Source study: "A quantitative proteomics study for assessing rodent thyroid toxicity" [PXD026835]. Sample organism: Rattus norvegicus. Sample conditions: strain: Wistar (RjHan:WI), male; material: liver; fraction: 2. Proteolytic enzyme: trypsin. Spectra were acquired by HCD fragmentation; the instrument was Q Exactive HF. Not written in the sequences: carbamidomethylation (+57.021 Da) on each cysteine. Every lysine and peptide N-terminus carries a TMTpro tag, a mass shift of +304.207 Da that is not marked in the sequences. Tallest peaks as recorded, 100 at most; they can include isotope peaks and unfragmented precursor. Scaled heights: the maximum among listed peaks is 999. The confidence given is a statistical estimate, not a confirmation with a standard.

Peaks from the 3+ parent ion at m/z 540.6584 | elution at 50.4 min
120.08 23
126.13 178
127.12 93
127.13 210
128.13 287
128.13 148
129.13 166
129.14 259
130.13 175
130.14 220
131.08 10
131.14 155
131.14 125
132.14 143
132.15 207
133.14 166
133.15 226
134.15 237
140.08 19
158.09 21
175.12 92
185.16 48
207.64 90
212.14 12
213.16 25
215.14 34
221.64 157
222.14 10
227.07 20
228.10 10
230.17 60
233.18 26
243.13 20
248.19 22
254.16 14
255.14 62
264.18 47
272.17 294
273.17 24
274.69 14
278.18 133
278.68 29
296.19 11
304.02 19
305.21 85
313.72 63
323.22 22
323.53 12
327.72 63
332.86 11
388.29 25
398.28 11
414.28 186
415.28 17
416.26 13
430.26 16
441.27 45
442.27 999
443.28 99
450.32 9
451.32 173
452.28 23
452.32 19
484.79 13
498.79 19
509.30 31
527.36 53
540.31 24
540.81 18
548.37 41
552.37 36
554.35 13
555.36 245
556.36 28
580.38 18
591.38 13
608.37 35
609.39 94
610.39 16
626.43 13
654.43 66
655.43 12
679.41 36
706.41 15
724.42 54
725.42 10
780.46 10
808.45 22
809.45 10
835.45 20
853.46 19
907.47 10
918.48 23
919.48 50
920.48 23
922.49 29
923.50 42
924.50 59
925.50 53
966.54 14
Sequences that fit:
- HIVLEDGTK	99%
Elemental formula: C60[13C]14H124N14[15N]4O21
Theoretical neutral mass: 1618.9540 Da
Error: -0.4 ppm
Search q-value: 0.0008
Protein match: Carbamoyl-phosphate synthase [ammonia], mitochondrial (Cps1, P07756)
Cleavage: one end was not made by the enzyme
Stretches of unproven order: none
Ion assignments: tag reporter at 126.13; tag reporter at 127.12; tag reporter at 127.13; tag reporter at 128.13; tag reporter at 128.13; tag reporter at 129.13; tag reporter at 129.14; tag reporter at 130.13; tag reporter at 130.14; tag reporter at 131.14; tag reporter at 131.14; tag reporter at 132.14; tag reporter at 132.15; tag reporter at 133.14; tag reporter at 133.15; tag reporter at 134.15; int(IV-CO) at 185.16; int(IV) at 213.16; int(LE-CO) at 215.14; b1 2+ at 221.64; b1 2+ iso1 at 222.14; int(LE) at 243.13; b2 2+ at 278.18; b2 2+ iso1 at 278.68; y3-H2O 2+ at 296.19; tag ion at 305.21; b3 2+ at 327.72; a1 at 414.28; a1 iso1 at 415.28; b1 at 442.27; b1 iso1 at 443.28; y1 at 451.32; y1 iso1 at 452.32; a2 at 527.36; y2 at 552.37; b2 at 555.36; b2 iso1 at 556.36; y3-H2O at 591.38; y3 at 609.39; y3 iso1 at 610.39; a3 at 626.43; b3 at 654.43; b3 iso1 at 655.43; y4-H2O at 706.41; y4 at 724.42; y4 iso1 at 725.42; y5-H2O at 835.45; y5 at 853.46; y6 at 966.54